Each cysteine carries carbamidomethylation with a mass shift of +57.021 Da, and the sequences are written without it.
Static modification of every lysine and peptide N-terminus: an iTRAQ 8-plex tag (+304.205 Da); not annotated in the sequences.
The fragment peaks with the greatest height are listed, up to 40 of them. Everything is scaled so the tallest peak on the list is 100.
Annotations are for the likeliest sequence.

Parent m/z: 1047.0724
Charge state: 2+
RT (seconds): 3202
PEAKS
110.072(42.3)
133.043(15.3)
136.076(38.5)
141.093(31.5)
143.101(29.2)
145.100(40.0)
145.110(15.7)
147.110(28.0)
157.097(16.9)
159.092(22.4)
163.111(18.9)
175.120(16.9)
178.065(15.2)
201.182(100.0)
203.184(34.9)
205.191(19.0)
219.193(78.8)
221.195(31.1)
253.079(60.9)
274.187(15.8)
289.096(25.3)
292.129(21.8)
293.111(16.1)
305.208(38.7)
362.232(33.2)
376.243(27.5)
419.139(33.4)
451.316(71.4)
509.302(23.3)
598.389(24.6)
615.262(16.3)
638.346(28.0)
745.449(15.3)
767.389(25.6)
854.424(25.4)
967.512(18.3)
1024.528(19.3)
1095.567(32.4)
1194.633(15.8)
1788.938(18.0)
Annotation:
- 451.32: y1 +K
- 598.39: y2 +F
- 362.23: b1 +G
- 509.30: b2 +F
- 638.35: b3 +E
- 767.39: b4 +E
- 854.42: b5 +S
- 967.51: b6 +L
- 1024.53: b7 +G
- 1095.57: b8 +A
- 1194.63: b9 +V
Likeliest peptide: GFEESLGAVETAFK
Certainty: 0.99
Mods: only the fixed ones
Chemical formula: C81[13C]14H149N21[15N]2O29
Intensity explained: 26%
Cleavages seen: 11 of 13
Source protein: Serine hydrolase domain-containing protein (C7M84_009540, A0A3R7MXL5)
Location: 86-99
Species: Penaeus vannamei
Order taken from the database: E10-A12

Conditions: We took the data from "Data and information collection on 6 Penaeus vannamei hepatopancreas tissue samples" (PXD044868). The sample comes from Penaeus vannamei. Experimental condition: material: hepatopancreas; treatment: white spot syndrome virus infection; time: 12 h post infection. The protease used was trypsin. Mass spectrometer: Q Exactive HF.